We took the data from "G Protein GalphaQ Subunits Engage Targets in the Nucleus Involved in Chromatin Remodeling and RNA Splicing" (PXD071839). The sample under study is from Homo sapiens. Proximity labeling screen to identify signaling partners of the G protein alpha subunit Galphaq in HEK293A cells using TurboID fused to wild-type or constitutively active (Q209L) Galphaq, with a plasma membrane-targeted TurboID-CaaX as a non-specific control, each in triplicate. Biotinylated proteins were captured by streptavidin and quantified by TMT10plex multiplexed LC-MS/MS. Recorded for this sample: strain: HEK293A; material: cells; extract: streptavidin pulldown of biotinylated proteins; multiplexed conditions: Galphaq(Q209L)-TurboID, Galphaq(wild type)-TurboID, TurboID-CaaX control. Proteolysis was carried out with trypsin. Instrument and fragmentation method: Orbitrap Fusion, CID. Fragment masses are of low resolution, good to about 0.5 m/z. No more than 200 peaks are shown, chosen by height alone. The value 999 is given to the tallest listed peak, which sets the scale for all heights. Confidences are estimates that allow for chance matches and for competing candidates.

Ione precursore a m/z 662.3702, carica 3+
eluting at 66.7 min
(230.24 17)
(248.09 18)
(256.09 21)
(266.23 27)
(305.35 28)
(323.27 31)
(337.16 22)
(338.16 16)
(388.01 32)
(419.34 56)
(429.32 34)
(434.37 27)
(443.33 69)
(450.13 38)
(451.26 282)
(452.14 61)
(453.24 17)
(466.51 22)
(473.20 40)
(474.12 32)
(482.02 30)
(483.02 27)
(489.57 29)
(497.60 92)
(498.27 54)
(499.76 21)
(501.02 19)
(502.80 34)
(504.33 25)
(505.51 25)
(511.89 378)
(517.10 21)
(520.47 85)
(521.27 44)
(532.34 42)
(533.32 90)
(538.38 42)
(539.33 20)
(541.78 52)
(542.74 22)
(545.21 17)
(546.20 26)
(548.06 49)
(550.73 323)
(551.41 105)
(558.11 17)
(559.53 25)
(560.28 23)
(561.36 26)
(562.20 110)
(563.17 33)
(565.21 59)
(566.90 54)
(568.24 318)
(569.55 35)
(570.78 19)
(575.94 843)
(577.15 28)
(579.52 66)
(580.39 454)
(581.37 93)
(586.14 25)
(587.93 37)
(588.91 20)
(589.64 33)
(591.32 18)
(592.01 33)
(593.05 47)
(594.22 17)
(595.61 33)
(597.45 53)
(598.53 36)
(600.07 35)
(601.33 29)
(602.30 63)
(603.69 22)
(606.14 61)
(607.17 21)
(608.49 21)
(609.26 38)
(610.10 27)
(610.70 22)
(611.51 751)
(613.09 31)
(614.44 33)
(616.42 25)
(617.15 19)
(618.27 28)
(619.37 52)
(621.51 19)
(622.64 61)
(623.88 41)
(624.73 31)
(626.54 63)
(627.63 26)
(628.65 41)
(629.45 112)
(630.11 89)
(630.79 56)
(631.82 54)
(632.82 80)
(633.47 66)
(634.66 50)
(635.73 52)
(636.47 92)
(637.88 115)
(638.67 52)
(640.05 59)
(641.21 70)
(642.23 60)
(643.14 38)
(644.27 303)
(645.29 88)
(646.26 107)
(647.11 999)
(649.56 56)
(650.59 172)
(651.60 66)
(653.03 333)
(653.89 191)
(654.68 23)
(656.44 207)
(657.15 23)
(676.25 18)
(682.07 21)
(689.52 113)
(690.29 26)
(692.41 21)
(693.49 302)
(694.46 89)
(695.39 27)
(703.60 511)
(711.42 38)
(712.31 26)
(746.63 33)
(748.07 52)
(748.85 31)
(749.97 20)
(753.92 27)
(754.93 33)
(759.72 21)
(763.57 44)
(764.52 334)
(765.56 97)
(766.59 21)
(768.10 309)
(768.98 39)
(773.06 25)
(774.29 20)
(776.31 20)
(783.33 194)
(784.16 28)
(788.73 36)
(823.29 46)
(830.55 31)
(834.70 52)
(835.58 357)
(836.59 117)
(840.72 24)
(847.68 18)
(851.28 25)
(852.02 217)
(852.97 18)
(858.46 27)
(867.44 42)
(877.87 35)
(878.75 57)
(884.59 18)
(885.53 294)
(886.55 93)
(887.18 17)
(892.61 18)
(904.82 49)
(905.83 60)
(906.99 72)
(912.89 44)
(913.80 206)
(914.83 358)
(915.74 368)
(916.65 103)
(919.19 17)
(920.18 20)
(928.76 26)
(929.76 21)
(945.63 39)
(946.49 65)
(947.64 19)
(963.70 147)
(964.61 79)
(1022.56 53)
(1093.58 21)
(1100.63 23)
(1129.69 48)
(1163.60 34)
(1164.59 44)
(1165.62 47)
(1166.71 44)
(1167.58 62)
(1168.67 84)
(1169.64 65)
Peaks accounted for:
m/z 451.26: y1
m/z 580.39: y2
m/z 693.49: y3
m/z 764.52: y4
m/z 835.58: y5
m/z 963.70: y6
m/z 1100.63: y7
m/z 550.73: y7++
m/z 419.34: b1
m/z 532.34: b2
m/z 885.53: b5
m/z 1022.56: b6
m/z 511.89: b6++
m/z 575.94: b7++
m/z 611.51: b8++
m/z 647.11: b9++
m/z 703.60: b10++
m/z 768.10: b11++
m/z 637.88: b9-H2O++
m/z 656.44: precursor-H2O+++
m/z 452.14: y1 iso1
m/z 581.37: y2 iso1
m/z 694.46: y3 iso1
m/z 765.56: y4 iso1
m/z 836.59: y5 iso1
m/z 886.55: b5 iso1
m/z 964.61: y6 iso1
What it could be:
- (+304.21)-NLESHHQAAIEK(+304.21) | 99%
Modifications: a TMTpro tag on the N-terminus and a TMTpro tag on K12; Precursor mass error: -5.0 ppm; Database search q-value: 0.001; Source protein: Pericentrin (PCNT, O95613); Residues: 407-418; Organism: Homo sapiens